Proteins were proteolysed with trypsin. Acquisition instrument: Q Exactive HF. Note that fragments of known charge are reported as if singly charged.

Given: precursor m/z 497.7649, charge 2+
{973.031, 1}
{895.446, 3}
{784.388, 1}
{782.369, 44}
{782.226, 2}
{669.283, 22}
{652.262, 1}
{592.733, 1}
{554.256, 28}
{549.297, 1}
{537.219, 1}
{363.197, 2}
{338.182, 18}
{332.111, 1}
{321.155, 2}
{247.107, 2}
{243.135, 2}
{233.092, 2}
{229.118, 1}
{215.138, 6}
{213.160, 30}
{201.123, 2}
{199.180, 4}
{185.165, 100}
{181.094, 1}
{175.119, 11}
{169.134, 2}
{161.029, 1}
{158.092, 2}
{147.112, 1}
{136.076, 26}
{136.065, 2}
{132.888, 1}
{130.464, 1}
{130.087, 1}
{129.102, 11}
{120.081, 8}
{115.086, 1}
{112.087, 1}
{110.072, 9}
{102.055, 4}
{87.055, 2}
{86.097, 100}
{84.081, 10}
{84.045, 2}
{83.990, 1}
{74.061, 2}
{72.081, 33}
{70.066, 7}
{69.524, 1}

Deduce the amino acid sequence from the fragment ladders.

The precursor at m/z 497.7649, charge 2+, has a neutral mass of 993.515 Da.

y series from the C-terminal end, starting value H2O + H+ (19.018):
y1 175.119: +156.101 = R
y2 338.182: +163.063 = Y
y4 554.256: +216.074 = a mass that would fit D + T, or E + S
y5 669.283: +115.027 = D
y6 782.369: +113.086 = L/I
y7 895.446: +113.077 = L/I
Interval from the last y ion to the full peptide (MH+): 99.08 = V

Combined: VLLD(216.074 Da)YR. These steps give only the mass of each gap. Leu and Ile weigh the same, so both are written L.

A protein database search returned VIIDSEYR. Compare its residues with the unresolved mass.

216.074: SE, 216.075 by calculation
Calculated mass 993.513 Da; observed 993.515 Da.

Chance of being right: 99%
Ions assigned:
175.119 y1 +R
338.182 y2 +Y
554.256 y4 +SE
669.283 y5 +D
782.369 y6 +I
895.446 y7 +I
213.160 b2 +VI
158.092 y1-NH3
321.155 y2-NH3
652.262 y5-NH3
185.165 a2
201.123 internal-ID-CO
229.118 internal-ID
332.111 internal-DSE
72.081 immonium V
84.045 immonium E-H2O
86.097 immonium L/I
102.055 immonium E
112.087 immonium R-NH3
136.076 immonium Y